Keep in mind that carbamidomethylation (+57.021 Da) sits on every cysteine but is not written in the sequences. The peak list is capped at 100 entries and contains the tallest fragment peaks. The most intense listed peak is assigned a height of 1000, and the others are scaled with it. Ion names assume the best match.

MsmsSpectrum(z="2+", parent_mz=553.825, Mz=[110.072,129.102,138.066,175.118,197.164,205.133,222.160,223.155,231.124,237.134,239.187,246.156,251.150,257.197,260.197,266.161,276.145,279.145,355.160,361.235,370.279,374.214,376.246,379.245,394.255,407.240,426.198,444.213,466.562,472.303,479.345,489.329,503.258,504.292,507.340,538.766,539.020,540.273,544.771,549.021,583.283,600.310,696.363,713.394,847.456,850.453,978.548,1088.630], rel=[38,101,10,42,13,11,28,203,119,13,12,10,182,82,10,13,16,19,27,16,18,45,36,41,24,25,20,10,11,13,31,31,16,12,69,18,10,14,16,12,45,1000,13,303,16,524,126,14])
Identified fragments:
  175.118 y1 +R
  246.156 y2 +A
  374.214 y3 +Q
  503.258 y4 +E
  600.310 y5 +P
  713.394 y6 +I
  850.453 y7 +H
  978.548 y8 +K
  257.197 b2 +KK
  394.255 b3 +H
  507.340 b4 +I
  583.283 y5-NH3
  696.363 y6-NH3
  239.187 b2-H2O
  376.246 b3-H2O
  489.329 b4-H2O
  479.345 a4
  223.155 int(HI-CO)
  251.150 int(HI)
  266.161 int(KH)
  355.160 int(PEQ)
  379.245 int(KHI)
  426.198 int(PEQA)
  110.072 immonium H
Leading candidate: KKHIPEQAR
Probability correct: 99%
Formula: C48H83N17O13; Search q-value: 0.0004; Protein's organism: Caenorhabditis elegans; Measured neutral mass: 1105.635 Da; Specificity: one end was not made by the enzyme; Order taken from the database: none

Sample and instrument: Sample species: Caenorhabditis elegans. Conditions of this sample: strain: syp-4::ha(ie29); gfp::cosa-1(meIs8); genotype: HA-tagged SYP-4, GFP-tagged COSA-1; material: meiotic nuclei from germline; time: young adult (48 hours after L1); medium: peptone-enriched nematode growth medium with E. coli OP50; treatment: bait: anti-HA antibody (SYP-4::HA); extract: anti-HA immunoprecipitation, in-gel digestion. Digestion enzyme: chymotrypsin.